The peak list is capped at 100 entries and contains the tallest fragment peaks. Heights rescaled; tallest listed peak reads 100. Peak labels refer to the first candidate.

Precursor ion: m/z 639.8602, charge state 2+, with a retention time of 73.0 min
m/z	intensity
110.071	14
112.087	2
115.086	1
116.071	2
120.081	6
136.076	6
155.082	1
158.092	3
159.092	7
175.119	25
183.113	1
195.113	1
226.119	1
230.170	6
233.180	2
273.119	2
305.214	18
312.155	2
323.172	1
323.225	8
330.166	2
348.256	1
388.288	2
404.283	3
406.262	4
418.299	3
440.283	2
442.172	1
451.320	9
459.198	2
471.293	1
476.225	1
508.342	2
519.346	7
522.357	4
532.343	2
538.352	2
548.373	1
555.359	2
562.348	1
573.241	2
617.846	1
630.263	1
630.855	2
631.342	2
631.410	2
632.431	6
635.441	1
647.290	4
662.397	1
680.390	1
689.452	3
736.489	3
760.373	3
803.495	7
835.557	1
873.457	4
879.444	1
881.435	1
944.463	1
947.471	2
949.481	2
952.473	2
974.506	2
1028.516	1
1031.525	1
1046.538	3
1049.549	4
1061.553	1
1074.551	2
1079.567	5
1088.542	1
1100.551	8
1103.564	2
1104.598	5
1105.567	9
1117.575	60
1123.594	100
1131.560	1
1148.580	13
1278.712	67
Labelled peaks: 175.119 y1, 476.225 y3, 647.290 y5, 760.373 y6, 873.457 y7, 406.262 b1, 519.346 b2, 632.431 b3, 689.452 b4, 803.495 b5, 1104.598 b7, 158.092 y1-NH3, 273.119 y2-NH3, 459.198 y3-NH3, 573.241 y4-NH3, 630.263 y5-NH3, 630.855 prec-H2O²⁺, 631.342 prec-NH3²⁺, 1278.712 prec, 112.087 Imm-R-NH3, 159.092 Imm-W, 305.214 cleaved tag
Candidates: {"[+304.2071]-TLIGNWDR": "confident"}
Modifications: a TMTpro tag on the N-terminus
Molecular formula: C51[13C]7H92N14[15N]2O16
Precursor mass error: +0.4 ppm
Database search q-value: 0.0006
From protein: Mitochondrial-processing peptidase subunit beta (Pmpcb, Q03346)
Order not shown by the fragments: W6-D7

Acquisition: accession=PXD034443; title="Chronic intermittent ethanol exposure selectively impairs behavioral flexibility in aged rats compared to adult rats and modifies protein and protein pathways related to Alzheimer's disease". The sample analysed here came from Rattus norvegicus. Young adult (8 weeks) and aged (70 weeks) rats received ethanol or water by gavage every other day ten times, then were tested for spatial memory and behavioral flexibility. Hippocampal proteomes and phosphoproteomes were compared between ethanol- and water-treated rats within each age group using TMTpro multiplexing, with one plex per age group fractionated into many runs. Sample conditions: material: hippocampus; time: young adult (8 weeks old at start); tmt mix: ethanol gavage and water gavage rats; fraction: 8. Protein digestion was performed with trypsin. Mass spectrometer used: Q Exactive HF.